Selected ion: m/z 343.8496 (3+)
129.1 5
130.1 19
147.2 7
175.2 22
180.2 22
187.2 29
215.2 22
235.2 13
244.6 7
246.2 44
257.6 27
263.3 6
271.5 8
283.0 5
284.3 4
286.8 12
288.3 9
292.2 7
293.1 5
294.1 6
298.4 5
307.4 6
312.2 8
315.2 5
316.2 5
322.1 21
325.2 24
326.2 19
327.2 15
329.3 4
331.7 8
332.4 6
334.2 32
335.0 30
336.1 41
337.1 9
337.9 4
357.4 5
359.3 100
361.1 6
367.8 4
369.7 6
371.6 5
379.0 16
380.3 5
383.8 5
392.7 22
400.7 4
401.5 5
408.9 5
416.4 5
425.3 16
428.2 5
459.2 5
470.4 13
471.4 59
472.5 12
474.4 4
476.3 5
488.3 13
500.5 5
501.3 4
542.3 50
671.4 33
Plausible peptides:
1) KYSYELAR [99%]
PTMs: none | Monoisotopic mass: 1028.5291 Da | Mass error: -2.1 ppm | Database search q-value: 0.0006 | Neutral mass: 1028.527 Da | Stretches of unproven order: K1-Y2, S3-Y4
Peak annotations:
129.1 5 n/a
130.1 19 n/a
147.2 7 n/a
175.2 22 y1+
180.2 22 y3++
187.2 29 n/a
215.2 22 n/a
235.2 13 n/a
244.6 7 n/a
246.2 44 y2+
257.6 27 n/a
263.3 6 n/a
271.5 8 b4++
283.0 5 n/a
284.3 4 n/a
286.8 12 n/a
288.3 9 n/a
292.2 7 b2+
293.1 5 n/a
294.1 6 n/a
298.4 5 n/a
307.4 6 n/a
312.2 8 n/a
315.2 5 n/a
316.2 5 n/a
322.1 21 n/a
325.2 24 n/a
326.2 19 n/a
327.2 15 n/a
329.3 4 n/a
331.7 8 n/a
332.4 6 n/a
334.2 32 n/a
335.0 30 n/a
336.1 41 b5++
337.1 9 n/a
337.9 4 n/a
357.4 5 n/a
359.3 100 y3+
361.1 6 n/a
367.8 4 n/a
369.7 6 y6++
371.6 5 n/a
379.0 16 n/a
380.3 5 n/a
383.8 5 n/a
392.7 22 b6++
400.7 4 n/a
401.5 5 n/a
408.9 5 n/a
416.4 5 n/a
425.3 16 n/a
428.2 5 b7++
459.2 5 n/a
470.4 13 y4-H2O+
471.4 59 n/a
472.5 12 n/a
474.4 4 n/a
476.3 5 n/a
488.3 13 y4+
500.5 5 n/a
501.3 4 n/a
542.3 50 b4+
671.4 33 b5+

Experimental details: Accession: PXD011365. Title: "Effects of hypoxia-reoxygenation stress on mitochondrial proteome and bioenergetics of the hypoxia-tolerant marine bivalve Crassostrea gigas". Sampled organism(s): Magallana gigas. The sample: material: gill mitochondria. The peptides come from proteins digested with trypsin. The method of fragmentation was CID. Fragment masses are of low resolution, good to about 0.5 m/z.